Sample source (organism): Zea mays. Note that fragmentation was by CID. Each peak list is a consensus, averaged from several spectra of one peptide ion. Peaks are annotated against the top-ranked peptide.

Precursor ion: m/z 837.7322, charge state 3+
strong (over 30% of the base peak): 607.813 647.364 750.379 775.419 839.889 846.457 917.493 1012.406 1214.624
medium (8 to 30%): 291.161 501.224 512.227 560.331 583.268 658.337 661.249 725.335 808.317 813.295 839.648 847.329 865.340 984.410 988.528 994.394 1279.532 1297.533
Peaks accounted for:
y3+ 291.16
b6+ 501.22
internal-PSTPE 512.23
y6+ 560.33
internal-PSTPEA 583.27
y13++ 607.81
y7+ 647.36
y14++ 658.34
b7+ 661.25
y16++ 750.38
y8+ 775.42
b8+ 808.32
y9+ 846.46
b9-H2O+ 847.33
b9+ 865.34
y10+ 917.49
a10+ 984.41
y11+ 988.53
b10-H2O+ 994.39
b10+ 1012.41
y13+ 1214.62
b13-H2O+ 1279.53
b13+ 1297.53
Candidate sequences:
#1 SIDGGAC(cam)FGFPSTPEAAAQSGLVSGK (prob. 99%)
Modified residues: carbamidomethylation on C7
Intensity explained: 90%
Cleavages seen: 14 of 25